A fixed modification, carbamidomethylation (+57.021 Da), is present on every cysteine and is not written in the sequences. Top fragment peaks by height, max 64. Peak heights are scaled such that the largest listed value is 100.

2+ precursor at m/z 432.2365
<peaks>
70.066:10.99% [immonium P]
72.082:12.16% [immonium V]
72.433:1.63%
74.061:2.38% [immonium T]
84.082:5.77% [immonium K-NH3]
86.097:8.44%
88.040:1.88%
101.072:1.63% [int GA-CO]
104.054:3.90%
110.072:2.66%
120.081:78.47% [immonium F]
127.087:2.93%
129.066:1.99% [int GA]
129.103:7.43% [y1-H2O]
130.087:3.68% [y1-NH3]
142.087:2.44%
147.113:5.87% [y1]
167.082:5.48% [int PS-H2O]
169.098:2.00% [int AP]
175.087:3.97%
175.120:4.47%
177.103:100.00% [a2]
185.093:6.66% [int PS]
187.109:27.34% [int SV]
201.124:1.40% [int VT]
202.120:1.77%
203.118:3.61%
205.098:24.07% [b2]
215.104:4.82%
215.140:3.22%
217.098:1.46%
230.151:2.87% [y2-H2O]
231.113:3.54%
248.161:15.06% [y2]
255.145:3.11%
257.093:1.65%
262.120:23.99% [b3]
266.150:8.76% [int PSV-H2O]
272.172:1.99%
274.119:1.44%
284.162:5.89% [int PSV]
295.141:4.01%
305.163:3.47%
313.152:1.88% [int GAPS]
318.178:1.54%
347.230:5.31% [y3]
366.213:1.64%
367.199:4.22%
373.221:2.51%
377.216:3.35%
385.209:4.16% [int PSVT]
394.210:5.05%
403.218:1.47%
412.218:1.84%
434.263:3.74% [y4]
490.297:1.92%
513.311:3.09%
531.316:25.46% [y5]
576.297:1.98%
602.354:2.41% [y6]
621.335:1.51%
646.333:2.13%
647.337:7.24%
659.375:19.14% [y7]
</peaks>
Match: GFGAPSVTK (near certain, 99%)
Modifications: none; Precursor mass error: +4.1 ppm; Matched intensity: 80%; Bonds covered: 7 of 8; Residues the ladder does not order: G1-F2

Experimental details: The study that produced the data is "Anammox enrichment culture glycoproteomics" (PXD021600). Organisms in this study: Candidatus Kuenenia stuttgartensis and Candidatus Brocadia sapporoensis. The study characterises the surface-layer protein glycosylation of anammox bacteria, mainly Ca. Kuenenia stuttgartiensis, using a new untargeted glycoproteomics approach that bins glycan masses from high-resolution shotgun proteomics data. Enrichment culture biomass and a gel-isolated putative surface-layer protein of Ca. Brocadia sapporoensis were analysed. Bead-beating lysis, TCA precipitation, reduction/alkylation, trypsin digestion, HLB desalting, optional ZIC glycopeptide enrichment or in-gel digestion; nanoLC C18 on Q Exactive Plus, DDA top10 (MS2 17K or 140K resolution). Recorded for this sample: material: enrichment culture biomass. The protein sample was treated with trypsin for digestion. How were the ions fragmented? By HCD.